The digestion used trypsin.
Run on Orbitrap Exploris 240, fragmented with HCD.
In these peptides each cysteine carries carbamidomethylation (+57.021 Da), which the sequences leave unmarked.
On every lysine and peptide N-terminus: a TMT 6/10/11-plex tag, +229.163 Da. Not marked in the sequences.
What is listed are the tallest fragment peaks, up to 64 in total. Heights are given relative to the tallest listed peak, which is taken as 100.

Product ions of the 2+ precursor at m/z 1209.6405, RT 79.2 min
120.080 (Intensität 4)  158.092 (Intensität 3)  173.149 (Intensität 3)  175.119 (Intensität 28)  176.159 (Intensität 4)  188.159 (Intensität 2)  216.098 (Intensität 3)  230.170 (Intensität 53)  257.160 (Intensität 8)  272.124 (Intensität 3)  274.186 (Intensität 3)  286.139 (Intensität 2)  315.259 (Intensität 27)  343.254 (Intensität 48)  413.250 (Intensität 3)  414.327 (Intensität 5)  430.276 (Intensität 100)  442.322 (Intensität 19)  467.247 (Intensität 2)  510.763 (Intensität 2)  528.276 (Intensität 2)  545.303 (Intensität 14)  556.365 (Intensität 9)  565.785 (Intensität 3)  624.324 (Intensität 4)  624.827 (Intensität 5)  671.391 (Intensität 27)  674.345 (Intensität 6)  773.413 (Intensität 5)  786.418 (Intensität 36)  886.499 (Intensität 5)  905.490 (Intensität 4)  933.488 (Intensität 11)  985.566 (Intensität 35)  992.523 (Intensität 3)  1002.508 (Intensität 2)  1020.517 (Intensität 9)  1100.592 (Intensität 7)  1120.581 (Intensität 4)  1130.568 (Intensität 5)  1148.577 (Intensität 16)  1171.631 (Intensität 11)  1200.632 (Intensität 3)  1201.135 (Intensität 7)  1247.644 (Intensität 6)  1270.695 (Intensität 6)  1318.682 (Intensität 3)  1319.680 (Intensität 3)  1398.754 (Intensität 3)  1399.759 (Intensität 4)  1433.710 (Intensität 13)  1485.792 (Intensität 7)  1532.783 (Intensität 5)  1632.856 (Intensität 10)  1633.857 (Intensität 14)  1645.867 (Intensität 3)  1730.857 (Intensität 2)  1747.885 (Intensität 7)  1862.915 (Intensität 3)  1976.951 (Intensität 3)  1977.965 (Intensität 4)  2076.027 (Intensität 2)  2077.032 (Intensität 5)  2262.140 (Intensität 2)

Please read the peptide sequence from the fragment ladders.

The precursor is at m/z 1209.6405, its charge is 2+, and its neutral mass is 2417.266 Da.

We read the y series from the C-terminus, starting from water plus a proton (19.018):
y1 175.119: +156.101 = R
y2 274.186: +99.067 = V
y ion 430.276: +156.090 = a mass that would fit R, or G + V
y ion 545.303: +115.027 = D
y ion 674.345: +129.042 = E
y ion 773.413: +99.068 = V
y ion 886.499: +113.086 = L/I
y ion 985.566: +99.067 = V
y ion 1100.592: +115.026 = D
y ion 1171.631: +71.039 = A
y ion 1270.695: +99.064 = V
y ion 1398.754: +128.059 = Q
y ion 1485.792: +87.038 = S
y ion 1632.856: +147.064 = F
y ion 1747.885: +115.029 = D
y ion 1862.915: +115.030 = D
y ion 1976.951: +114.036 = N
y ion 2076.027: +99.076 = V
MH+ exceeds the last y ion by 342.25, corresponding to L/I with the terminal +229.16

Here is the b series, read from the N-terminus and starting from a proton (1.007):
b1 343.254: +342.247 = L/I with the terminal +229.16
b2 442.322: +99.068 = V
b3 556.365: +114.043 = N
b4 671.391: +115.026 = D
b5 786.418: +115.027 = D
b6 933.488: +147.070 = F
b7 1020.517: +87.029 = S
b8 1148.577: +128.060 = Q
b9 1247.644: +99.067 = V
b10 1318.682: +71.038 = A
b11 1433.710: +115.028 = D
b12 1532.783: +99.073 = V
b13 1645.867: +113.084 = L/I

Result: LVNDDFSQVADVLVED[gap 156.090]VR, incomplete where a mass is shown. Any L could be I.

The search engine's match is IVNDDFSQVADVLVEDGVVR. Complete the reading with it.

- GV: calculated 156.090, observed 156.090
The whole peptide comes to 2417.264 Da, against 2417.266 measured.

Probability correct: 0.99
Identified fragments: 175.12 is y1 +R, 274.19 is y2 +V, 430.28 is y4 +GV, 545.30 is y5 +D, 674.35 is y6 +E, 773.41 is y7 +V, 886.50 is y8 +L, 985.57 is y9 +V, 1100.59 is y10 +D, 1171.63 is y11 +A, 1270.70 is y12 +V, 1398.75 is y13 +Q, 1485.79 is y14 +S, 1632.86 is y15 +F, 1747.89 is y16 +D, 1862.92 is y17 +D, 1976.95 is y18 +N, 2076.03 is y19 +V, 343.25 is b1 +I, 442.32 is b2 +V, 556.37 is b3 +N, 671.39 is b4 +D, 786.42 is b5 +D, 933.49 is b6 +F, 1020.52 is b7 +S, 1148.58 is b8 +Q, 1247.64 is b9 +V, 1318.68 is b10 +A, 1433.71 is b11 +D, 1532.78 is b12 +V, 1645.87 is b13 +L, 158.09 is y1-NH3, 257.16 is y2-NH3, 413.25 is y4-NH3, 528.28 is y5-NH3, 1730.86 is y16-NH3, 1002.51 is b7-H2O, 1130.57 is b8-H2O, 315.26 is a1, 414.33 is a2, 905.49 is a6, 992.52 is a7, 1120.58 is a8, 1200.63 is prec-H2O 2+, 1201.14 is prec-NH3 2+, 216.10 is internal SQ, 272.12 is internal DGV, 286.14 is internal VAD, 120.08 is Imm-F, 230.17 is whole tag, 1319.68 is b10 13C, 1399.76 is y13 13C, 1633.86 is y15 13C, 1977.97 is y18 13C, 2077.03 is y19 13C